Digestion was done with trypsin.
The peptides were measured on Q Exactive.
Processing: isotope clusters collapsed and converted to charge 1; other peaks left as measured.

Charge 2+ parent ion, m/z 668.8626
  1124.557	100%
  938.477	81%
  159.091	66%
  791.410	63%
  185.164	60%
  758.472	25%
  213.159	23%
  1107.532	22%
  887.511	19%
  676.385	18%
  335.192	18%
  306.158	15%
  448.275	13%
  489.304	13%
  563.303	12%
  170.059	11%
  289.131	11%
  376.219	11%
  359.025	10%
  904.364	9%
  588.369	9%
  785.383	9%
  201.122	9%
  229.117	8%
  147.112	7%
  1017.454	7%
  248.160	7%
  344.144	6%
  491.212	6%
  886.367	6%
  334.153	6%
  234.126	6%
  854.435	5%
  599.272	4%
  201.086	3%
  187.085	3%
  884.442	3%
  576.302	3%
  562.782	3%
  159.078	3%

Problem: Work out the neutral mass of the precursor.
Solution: In daltons, 1335.711, from (m/z − 1.00728) × 2.

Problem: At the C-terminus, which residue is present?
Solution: That is lysine (K).

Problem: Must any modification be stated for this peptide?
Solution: None.

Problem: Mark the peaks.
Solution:
147.11	y1
159.09	imm W
185.16	a2
201.12	internal LS
213.16	b2
229.12	internal DL
248.16	y2
306.16	internal WF-CO
334.15	internal WF
335.19	y3
344.14	internal DLD
448.28	y4
491.21	internal FDLD
562.78	y9(2+)
563.30	y5
676.39	y6
791.41	y7
938.48	y8
1107.53	y9-NH3
1124.56	y9

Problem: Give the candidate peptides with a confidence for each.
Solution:
#1 LVWFDLDLSTK - secure, 99%

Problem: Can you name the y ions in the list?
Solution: y1, y2, y3, y4, y5, y6, y7, y8 and y9.

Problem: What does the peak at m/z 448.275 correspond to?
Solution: m/z 448.275 is assigned as y4, that is, the last 4 residues (LSTK), charge 1+.